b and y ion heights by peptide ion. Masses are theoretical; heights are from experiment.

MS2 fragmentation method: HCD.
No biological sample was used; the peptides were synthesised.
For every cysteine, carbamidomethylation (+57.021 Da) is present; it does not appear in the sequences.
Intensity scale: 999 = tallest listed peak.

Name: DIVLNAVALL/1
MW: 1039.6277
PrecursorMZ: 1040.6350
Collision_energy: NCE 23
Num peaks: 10
328.187 70 b3
441.271 70 b4
486.329 30 y5
555.314 80 b5
600.372 70 y6
626.351 320 b6
713.456 40 y7
725.419 589 b7
796.456 999 b8
909.540 889 b9

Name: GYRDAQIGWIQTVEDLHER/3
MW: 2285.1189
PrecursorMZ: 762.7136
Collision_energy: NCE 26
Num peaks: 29
175.119 87 y1
304.162 130 y2
399.691 43 y6++
431.214 43 b8++
441.220 174 y3
449.225 87 y7++
499.749 174 y8++
524.254 565 b9++
554.305 174 y4
563.778 261 y9++
580.796 217 b10++
620.320 217 y10++
644.825 130 b11++
669.331 261 y5
691.316 217 b6
695.349 174 b12++
713.360 87 y11++
741.870 130 y12++
798.374 782 y6
804.400 391 b7
861.421 608 b8
897.442 565 y7
998.490 999 y8
1047.501 869 b9
1056.511 43 b18++
1126.549 869 y9
1160.585 434 b10
1239.633 217 y10
1288.643 87 b11

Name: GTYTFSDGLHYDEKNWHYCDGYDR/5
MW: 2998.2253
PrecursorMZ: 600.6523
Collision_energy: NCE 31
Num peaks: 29
159.076 370 b2
175.119 469 y1
290.146 37 y2
423.187 62 b4
453.209 99 y3
474.679 62 y7++
510.231 617 y4
543.209 284 y8++
548.228 111 y12+++
625.258 185 y5
636.249 62 y9++
657.288 74 b6
686.611 506 y15+++
693.270 148 y10++
724.306 49 y16+++
743.313 345 y17+++
757.318 86 y11++
781.656 247 y18+++
785.288 382 y6
810.666 999 y19+++
821.839 136 y12++
859.689 321 y20+++
879.352 160 y13++
893.372 111 y21+++
948.352 444 y7
960.884 234 y14++
1029.413 173 y15++
1085.411 197 y8
1385.533 49 y10

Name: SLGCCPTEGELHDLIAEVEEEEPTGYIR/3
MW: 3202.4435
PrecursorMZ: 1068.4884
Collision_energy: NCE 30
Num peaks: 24
175.119 150 y1
201.123 210 b2
258.145 50 b3
288.203 40 y2
353.698 40 y6++
418.175 110 b4
508.288 120 y4
578.206 120 b5
706.388 999 y6
728.795 110 b13++
785.337 120 b14++
835.431 400 y7
841.879 50 b15++
877.398 30 b16++
941.919 50 b17++
964.473 440 y8
1093.516 440 y9
1222.559 629 y10
1313.630 370 y23++
1321.627 230 y11
1393.645 60 y24++
1450.670 180 y12
1502.171 40 y26++
1521.707 280 y13

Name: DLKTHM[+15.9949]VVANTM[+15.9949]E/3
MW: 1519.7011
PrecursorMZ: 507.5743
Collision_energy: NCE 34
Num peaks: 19
148.060 999 y1
229.118 200 b2
295.096 240 y2
298.164 150 b5++
357.213 30 b3
371.681 460 b6++
396.144 50 y3
421.215 320 b7++
458.261 50 b4
470.750 300 b8++
506.268 370 b9++
563.290 320 b10++
595.320 150 b5
613.814 130 b11++
742.355 30 b6
841.424 50 b7
940.492 50 b8
1011.529 40 b9
1125.572 10 b10

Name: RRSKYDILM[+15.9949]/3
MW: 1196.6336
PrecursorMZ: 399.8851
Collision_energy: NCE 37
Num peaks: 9
166.053 230 y1
264.672 10 b4++
279.137 20 y2
346.204 20 b5++
400.242 20 b3
403.717 999 b6++
460.259 140 b7++
516.801 40 b8++
806.427 20 b6

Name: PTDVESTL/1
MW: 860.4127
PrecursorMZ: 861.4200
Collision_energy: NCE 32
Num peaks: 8
199.108 130 b2
233.150 30 y2
314.135 999 b3
320.182 20 y3
413.203 420 b4
542.246 320 b5
629.278 90 b6
730.325 20 b7

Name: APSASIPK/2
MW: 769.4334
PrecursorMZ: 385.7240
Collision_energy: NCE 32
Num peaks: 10
147.113 100 y1
169.097 120 b2
244.166 999 y2
256.129 70 b3
350.205 460 y7++
357.250 30 y3
444.282 50 y4
515.319 130 y5
602.351 490 y6
699.404 50 y7

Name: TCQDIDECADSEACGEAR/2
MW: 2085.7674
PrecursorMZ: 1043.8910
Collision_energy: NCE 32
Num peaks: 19
175.119 150 y1
246.156 200 y2
262.086 509 b2
390.144 150 b3
432.220 170 y4
505.171 529 b4
592.251 190 y5
618.255 130 b5
663.288 270 y6
792.331 150 y7
879.362 719 y8
994.389 370 y9
1065.427 490 y10
1225.457 619 y11
1354.500 420 y12
1469.527 999 y13
1582.611 280 y14
1697.638 270 y15
1825.696 90 y16

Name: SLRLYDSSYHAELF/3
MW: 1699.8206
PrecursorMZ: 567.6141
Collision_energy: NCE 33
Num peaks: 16
166.086 779 y1
201.123 20 b2
279.170 60 y2
357.224 40 b3
374.703 20 b6++
470.309 30 b4
611.796 589 b10++
616.309 10 y5
647.315 519 b11++
711.836 999 b12++
748.399 140 b6
768.378 140 b13++
835.431 20 b7
922.463 50 b8
1085.526 310 b9
1222.585 20 b10